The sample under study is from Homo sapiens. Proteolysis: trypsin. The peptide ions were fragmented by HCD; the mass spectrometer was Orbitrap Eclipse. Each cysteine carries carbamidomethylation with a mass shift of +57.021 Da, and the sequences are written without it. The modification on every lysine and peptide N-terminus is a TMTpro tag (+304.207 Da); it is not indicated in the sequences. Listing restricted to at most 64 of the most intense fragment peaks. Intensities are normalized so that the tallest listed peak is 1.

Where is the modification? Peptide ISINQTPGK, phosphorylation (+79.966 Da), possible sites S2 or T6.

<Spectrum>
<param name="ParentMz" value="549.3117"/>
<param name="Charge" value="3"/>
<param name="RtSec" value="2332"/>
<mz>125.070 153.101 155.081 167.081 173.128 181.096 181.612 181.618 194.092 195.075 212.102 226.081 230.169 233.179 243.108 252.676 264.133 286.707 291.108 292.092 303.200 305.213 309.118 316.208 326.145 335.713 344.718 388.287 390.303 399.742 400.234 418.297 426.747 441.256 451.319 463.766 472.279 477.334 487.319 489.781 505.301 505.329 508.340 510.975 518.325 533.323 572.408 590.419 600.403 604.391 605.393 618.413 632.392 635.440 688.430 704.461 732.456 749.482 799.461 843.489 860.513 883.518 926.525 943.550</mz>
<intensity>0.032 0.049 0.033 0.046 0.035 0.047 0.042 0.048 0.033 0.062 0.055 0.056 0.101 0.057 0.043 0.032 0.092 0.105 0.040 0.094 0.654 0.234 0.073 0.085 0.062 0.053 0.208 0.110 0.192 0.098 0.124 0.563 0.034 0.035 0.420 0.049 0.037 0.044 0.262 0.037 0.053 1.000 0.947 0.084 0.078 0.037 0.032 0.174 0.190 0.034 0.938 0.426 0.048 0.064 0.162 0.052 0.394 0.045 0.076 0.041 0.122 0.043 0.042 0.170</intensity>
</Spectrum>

Position of the modification: T6. Written out: ISINQT[+79.9663]PGK. With the modification on T6 there is a fit to b2 at 505.329, b3 at 618.413 and b4 at 732.456; with it on S2 there is not.

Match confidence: 99%
Explained peaks:
505.329  b2
508.340  y2
605.393  y3
303.200  y3 2+
418.297  b1
618.413  b3
451.319  y1
732.456  b4
487.319  b2-H2O
305.213  tag ion
344.718  y4-H3PO4 2+
390.303  a1
600.403  b3-H2O
590.419  a3
943.550  b6-H3PO4
688.430  y4-H3PO4
860.513  b5
704.461  a4
477.334  a2
243.108  int NQ
843.489  b5-NH3
155.081  int PG